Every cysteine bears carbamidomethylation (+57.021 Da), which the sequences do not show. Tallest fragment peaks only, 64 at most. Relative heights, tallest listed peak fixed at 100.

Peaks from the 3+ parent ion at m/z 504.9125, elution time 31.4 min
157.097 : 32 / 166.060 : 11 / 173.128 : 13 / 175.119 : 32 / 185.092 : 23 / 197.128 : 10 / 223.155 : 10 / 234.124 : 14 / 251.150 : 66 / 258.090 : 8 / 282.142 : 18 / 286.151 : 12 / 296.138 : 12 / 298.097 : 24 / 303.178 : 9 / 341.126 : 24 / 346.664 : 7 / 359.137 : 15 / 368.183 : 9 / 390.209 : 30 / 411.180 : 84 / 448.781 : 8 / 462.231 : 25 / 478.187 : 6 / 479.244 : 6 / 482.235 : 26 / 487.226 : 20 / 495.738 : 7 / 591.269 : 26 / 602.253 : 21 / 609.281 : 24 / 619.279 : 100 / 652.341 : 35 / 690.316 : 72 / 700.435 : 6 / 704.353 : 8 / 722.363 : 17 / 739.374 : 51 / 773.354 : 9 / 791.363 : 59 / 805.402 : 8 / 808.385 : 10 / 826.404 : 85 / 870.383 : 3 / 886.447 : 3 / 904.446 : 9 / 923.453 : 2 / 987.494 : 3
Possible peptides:
#1 LHCPTLTADNSQR - 99%
Modified residues: only the fixed ones
Monoisotopic mass: 1511.7151 Da
Mass error: +0.4 ppm
Backbone bonds with an ion: 9 of 12
Species: Salmo salar
Observed mass: 1511.716 Da
Peak labels: y_1 175.119, y_2 303.178, y_3 390.209, y_5 619.279, y_6 690.316, y_7 791.363, y_8 904.446, b_2 251.150, b_3 411.180, b_5 609.281, b_6 722.363, y_2-NH3 286.151, y_4-NH3 487.226, y_5-NH3 602.253, y_7-H2O 773.354, y_9-H2O 987.494, b_5-H2O 591.269, b_5-H2O^2+ 296.138, b_6-H2O 704.353, b_7-H2O 805.402, a_2 223.155, int CP 258.090, int HC 298.097, int CPT-H2O 341.126, int CPT 359.137
Looks chimeric with: SPSSGLSGYR [z=2] - b_2 185.092, y_4 482.235, y_6 652.341, y_7 739.374, y_8 826.404, y_9 923.453

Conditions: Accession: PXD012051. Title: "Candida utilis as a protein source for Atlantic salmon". The material is from Salmo salar. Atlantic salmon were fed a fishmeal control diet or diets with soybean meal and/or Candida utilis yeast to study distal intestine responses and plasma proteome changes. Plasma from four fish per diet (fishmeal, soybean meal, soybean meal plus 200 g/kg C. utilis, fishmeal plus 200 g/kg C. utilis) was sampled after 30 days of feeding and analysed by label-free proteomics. Conditions of this sample: material: blood plasma. Peptides were produced with trypsin as the protease. Source instrument: Q Exactive.